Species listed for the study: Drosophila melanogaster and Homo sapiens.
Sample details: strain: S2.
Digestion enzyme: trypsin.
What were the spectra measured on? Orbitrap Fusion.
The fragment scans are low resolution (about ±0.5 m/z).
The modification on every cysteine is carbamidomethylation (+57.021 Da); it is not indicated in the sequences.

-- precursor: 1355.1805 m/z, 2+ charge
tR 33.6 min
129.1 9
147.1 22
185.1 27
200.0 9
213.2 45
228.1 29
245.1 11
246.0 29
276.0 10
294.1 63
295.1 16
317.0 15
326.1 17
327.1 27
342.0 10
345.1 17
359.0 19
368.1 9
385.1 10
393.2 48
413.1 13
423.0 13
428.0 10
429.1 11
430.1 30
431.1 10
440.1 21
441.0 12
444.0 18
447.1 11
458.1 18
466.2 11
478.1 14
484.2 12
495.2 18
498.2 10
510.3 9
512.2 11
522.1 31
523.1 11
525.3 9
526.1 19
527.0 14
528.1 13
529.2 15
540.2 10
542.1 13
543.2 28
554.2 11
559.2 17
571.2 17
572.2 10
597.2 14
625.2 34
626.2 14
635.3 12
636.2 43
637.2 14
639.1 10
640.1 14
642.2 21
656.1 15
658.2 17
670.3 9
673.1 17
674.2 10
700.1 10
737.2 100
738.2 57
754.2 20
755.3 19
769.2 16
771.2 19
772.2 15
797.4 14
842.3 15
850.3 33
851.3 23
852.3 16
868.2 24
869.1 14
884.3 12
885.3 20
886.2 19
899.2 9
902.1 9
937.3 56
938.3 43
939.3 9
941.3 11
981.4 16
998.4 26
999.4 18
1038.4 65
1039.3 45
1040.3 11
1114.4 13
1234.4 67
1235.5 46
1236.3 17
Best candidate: LVLNMAENLDQSM(ox)PVTSITNEVFK
Confidence: 99%
Could also be: n/a
Chemical formula: C117H193N29O40S2
Theoretical neutral mass: 2708.3401 Da
Share of listed intensity explained: 57%
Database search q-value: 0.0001
Protein match: Cytokine-like nuclear factor N-PAC (Ndf, Q8T079)
Protein's organism: Drosophila melanogaster
Precursor neutral mass: 2708.346 Da
Order not fixed by the main ion series: L1-V2, D10-M13, P14-V15
Peak labels: 147.1 -> y1 | 185.1 -> a2 | 213.2 -> b2 | 276.0 -> y2-H2O | 294.1 -> y2 | 326.1 -> b3 | 393.2 -> y3 | 423.0 -> b4-NH3 | 440.1 -> b4 | 522.1 -> y4 | 523.1 -> y4 isotope | 543.2 -> a5 | 554.2 -> b5-NH3 | 571.2 -> b5 | 625.2 -> b6-NH3 | 626.2 -> b6-NH3 isotope | 636.2 -> y5 | 637.2 -> y5 isotope | 642.2 -> b6 | 737.2 -> y6 | 738.2 -> y6 isotope | 754.2 -> b7-NH3 | 771.2 -> b7 | 850.3 -> y7 | 851.3 -> y7 isotope | 868.2 -> b8-NH3 | 869.1 -> b8-NH3 isotope | 885.3 -> b8 | 937.3 -> y8 | 938.3 -> y8 isotope | 981.4 -> b9-NH3 | 998.4 -> b9 | 999.4 -> b9 isotope | 1038.4 -> y9 | 1039.3 -> y9 isotope | 1234.4 -> y11 | 1235.5 -> y11 isotope